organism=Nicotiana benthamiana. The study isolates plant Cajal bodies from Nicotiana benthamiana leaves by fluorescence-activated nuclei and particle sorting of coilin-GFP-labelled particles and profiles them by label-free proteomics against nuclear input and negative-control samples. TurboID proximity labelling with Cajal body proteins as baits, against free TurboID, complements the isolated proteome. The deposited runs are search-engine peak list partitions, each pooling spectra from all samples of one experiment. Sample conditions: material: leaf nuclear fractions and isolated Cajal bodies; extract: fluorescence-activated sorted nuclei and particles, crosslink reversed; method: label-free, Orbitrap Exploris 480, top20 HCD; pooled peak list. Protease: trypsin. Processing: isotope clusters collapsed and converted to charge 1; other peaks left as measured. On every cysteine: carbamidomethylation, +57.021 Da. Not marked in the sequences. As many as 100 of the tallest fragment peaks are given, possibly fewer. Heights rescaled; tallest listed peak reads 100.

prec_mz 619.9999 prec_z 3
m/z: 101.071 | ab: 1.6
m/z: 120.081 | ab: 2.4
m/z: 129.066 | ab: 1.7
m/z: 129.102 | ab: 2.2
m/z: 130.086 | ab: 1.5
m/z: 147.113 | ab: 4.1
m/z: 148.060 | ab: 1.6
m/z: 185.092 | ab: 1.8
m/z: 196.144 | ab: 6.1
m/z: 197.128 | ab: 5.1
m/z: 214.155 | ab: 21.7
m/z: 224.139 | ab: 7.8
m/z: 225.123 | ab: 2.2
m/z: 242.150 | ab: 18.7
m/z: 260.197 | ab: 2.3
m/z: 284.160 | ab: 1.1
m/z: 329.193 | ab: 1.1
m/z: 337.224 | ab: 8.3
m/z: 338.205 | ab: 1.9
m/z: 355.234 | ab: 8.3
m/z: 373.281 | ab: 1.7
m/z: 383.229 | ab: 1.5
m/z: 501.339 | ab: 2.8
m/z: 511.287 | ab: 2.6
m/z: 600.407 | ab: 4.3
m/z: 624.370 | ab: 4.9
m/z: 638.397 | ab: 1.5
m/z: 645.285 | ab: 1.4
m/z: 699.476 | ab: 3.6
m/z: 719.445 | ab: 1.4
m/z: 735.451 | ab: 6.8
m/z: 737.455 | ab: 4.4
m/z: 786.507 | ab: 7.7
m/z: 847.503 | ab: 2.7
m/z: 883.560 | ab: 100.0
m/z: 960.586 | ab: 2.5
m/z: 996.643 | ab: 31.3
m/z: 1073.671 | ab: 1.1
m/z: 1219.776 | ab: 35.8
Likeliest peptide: (ac)-AFTATEILSM(ox)PPLVPGR - 35%; alternatively AVATSPIGGEILTDCLIK - 15%
Different peptides fit this precursor.
Measured neutral mass: 1856.978 Da
Annotation, assuming the first: {"329.193": "y3", "638.397": "y6", "735.451": "y7", "645.285": "b6-H2O", "120.081": "imm. F"}